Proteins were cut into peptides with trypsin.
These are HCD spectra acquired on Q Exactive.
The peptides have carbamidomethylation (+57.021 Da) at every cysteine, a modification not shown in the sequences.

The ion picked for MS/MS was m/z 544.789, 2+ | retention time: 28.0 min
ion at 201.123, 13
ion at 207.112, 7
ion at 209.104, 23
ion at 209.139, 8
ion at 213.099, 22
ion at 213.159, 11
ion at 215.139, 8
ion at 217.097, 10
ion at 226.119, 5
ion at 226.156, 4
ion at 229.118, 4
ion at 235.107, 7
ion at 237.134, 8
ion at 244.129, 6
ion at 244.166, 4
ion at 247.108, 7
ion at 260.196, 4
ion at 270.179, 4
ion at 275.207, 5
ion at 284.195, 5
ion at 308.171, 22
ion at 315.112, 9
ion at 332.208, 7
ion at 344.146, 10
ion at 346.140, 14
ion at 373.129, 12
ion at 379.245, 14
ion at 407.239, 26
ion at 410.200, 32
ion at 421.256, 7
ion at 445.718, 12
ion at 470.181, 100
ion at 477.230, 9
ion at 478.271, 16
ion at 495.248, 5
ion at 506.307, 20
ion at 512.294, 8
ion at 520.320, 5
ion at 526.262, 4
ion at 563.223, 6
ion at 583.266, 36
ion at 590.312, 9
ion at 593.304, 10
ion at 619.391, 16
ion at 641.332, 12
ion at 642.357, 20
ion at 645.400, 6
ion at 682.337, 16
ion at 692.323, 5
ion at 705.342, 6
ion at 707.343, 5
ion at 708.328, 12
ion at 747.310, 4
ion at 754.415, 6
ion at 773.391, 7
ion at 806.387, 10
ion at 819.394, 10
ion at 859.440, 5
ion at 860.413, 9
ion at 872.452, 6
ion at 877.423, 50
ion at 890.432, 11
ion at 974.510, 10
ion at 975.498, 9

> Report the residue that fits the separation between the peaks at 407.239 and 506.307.
The step is 99.068; valine (V) has residue mass 99.068 and matches it.

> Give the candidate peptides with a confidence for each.
VVAHVLPCGH
Reliability: very high, 99%

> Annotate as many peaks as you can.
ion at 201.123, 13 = none
ion at 207.112, 7 = none
ion at 209.104, 23 = AH internal
ion at 209.139, 8 = HV-CO internal
ion at 213.099, 22 = y2
ion at 213.159, 11 = VL internal
ion at 215.139, 8 = none
ion at 217.097, 10 = none
ion at 226.119, 5 = none
ion at 226.156, 4 = none
ion at 229.118, 4 = none
ion at 235.107, 7 = none
ion at 237.134, 8 = HV internal
ion at 244.129, 6 = none
ion at 244.166, 4 = none
ion at 247.108, 7 = none
ion at 260.196, 4 = none
ion at 270.179, 4 = b3
ion at 275.207, 5 = none
ion at 284.195, 5 = none
ion at 308.171, 22 = VAH internal
ion at 315.112, 9 = PCG internal
ion at 332.208, 7 = none
ion at 344.146, 10 = none
ion at 346.140, 14 = none
ion at 373.129, 12 = y3
ion at 379.245, 14 = a4
ion at 407.239, 26 = b4
ion at 410.200, 32 = y7(2+)
ion at 421.256, 7 = AHVL internal
ion at 445.718, 12 = y8(2+)
ion at 470.181, 100 = y4
ion at 477.230, 9 = none
ion at 478.271, 16 = none
ion at 495.248, 5 = y9(2+)
ion at 506.307, 20 = b5
ion at 512.294, 8 = none
ion at 520.320, 5 = none
ion at 526.262, 4 = none
ion at 563.223, 6 = none
ion at 583.266, 36 = y5
ion at 590.312, 9 = none
ion at 593.304, 10 = none
ion at 619.391, 16 = b6
ion at 641.332, 12 = none
ion at 642.357, 20 = none
ion at 645.400, 6 = none
ion at 682.337, 16 = y6
ion at 692.323, 5 = none
ion at 705.342, 6 = none
ion at 707.343, 5 = none
ion at 708.328, 12 = none
ion at 747.310, 4 = none
ion at 754.415, 6 = none
ion at 773.391, 7 = none
ion at 806.387, 10 = none
ion at 819.394, 10 = y7
ion at 859.440, 5 = none
ion at 860.413, 9 = none
ion at 872.452, 6 = none
ion at 877.423, 50 = none
ion at 890.432, 11 = y8
ion at 974.510, 10 = none
ion at 975.498, 9 = none

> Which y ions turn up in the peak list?
y2, y3, y4, y5, y6, y7, y8 and y9.

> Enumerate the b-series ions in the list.
b3, b4, b5 and b6.

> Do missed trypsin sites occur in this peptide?
Zero.